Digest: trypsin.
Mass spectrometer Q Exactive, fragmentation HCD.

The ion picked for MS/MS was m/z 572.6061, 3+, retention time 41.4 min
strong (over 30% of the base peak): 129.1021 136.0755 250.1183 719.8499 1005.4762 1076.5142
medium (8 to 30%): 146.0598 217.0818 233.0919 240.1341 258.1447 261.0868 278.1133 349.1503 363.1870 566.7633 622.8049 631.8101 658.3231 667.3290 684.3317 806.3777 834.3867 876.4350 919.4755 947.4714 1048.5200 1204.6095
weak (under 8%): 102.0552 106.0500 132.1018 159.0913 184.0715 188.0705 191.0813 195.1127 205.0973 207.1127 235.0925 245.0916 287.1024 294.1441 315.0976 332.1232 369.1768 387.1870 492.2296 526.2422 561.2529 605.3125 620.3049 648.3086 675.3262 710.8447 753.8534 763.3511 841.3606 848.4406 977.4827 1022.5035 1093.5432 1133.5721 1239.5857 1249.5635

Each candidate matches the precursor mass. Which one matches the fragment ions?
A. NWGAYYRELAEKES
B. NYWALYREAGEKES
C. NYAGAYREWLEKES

Choice C, NYAGAYREWLEKES. Matching the b and y ions to the spectrum gives 4 for A, 7 for B and 10 for C.

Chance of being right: 0.99
Fragment annotation: y_1 = 106.0500 | y_2 = 235.0925 | y_3 = 363.1870 | y_4 = 492.2296 | y_5 = 605.3125 | y_9++ = 620.3049 | y_11++ = 684.3317 | y_12++ = 719.8499 | b_2 = 278.1133 | b_3 = 349.1503 | y_2-H2O = 217.0818 | y_11-H2O++ = 675.3262 | y_12-H2O++ = 710.8447 | b_2-NH3 = 261.0868 | b_3-NH3 = 332.1232 | a_2 = 250.1183 | internal EKE-H2O = 369.1768 | internal EKE = 387.1870 | Imm-E = 102.0552 | Imm-Y = 136.0755 | Imm-W = 159.0913